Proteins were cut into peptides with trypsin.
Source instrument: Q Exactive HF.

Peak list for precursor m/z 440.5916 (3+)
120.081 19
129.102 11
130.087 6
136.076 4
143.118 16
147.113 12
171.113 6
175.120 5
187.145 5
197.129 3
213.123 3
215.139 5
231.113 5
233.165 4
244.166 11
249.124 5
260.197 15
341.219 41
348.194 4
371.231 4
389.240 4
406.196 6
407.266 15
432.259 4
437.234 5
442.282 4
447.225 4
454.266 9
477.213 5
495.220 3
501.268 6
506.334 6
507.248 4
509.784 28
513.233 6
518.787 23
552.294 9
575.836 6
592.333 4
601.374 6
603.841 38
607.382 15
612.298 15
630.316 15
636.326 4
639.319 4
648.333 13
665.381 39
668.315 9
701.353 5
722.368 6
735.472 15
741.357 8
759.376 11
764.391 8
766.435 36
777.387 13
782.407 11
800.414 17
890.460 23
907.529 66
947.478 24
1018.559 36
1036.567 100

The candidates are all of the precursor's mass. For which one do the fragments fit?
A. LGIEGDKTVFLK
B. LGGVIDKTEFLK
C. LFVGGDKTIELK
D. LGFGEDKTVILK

A, which is LGIEGDKTVFLK.

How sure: near certain
Peak assignments:
ion	m/z
immonium F	120.081
y1-H2O	129.102
y1-NH3	130.087
a2	143.118
y1	147.113
b2	171.113
y2	260.197
internal-TVF	348.194
y3	407.266
y8^2+	454.266
y4	506.334
y9-H2O^2+	509.784
y9^2+	518.787
y11^2+	603.841
y5	607.382
y6	735.472
y8	907.529
y9-H2O	1018.559
y9	1036.567